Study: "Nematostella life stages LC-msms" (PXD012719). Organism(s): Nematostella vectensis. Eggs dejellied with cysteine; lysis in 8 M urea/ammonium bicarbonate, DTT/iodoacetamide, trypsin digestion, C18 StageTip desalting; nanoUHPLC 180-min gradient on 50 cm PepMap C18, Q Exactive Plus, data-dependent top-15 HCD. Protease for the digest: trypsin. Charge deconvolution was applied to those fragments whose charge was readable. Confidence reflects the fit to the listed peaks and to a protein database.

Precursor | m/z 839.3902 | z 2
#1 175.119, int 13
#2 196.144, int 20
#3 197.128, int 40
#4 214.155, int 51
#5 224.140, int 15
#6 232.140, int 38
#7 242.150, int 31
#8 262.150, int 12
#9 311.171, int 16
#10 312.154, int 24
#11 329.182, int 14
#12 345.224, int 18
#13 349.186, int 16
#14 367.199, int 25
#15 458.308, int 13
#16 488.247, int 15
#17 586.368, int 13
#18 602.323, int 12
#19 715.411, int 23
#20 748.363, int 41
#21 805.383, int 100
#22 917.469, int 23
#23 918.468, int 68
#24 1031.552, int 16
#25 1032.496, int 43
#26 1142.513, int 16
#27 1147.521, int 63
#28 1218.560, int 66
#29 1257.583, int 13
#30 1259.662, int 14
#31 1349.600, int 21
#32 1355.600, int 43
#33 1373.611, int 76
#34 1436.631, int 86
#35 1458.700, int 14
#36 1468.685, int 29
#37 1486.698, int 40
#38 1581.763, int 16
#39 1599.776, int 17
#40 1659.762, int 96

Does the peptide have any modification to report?
No, there is none to report.

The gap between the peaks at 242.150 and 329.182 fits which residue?
The spacing of 87.032 matches serine (S), whose residue mass is 87.032.

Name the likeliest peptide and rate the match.
QLSMADDSDEQLLGR (99%)

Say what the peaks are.
y1: 175.119
a2: 214.155
b2-H2O: 224.140
y2: 232.140
b2: 242.150
b3-H2O: 311.171
b3-NH3: 312.154
b3: 329.182
y3: 345.224
y4: 458.308
y5: 586.368
y6: 715.411
y8: 917.469
y9: 1032.496
y10: 1147.521
y11: 1218.560
y12: 1349.600
y13: 1436.631

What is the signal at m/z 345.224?
It is y3 at m/z 345.224: the last 3 residues (LGR), charge 1+.

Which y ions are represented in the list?
y1, y2, y3, y4, y5, y6, y8, y9, y10, y11, y12 and y13.

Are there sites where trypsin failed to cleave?
No missed cleavages.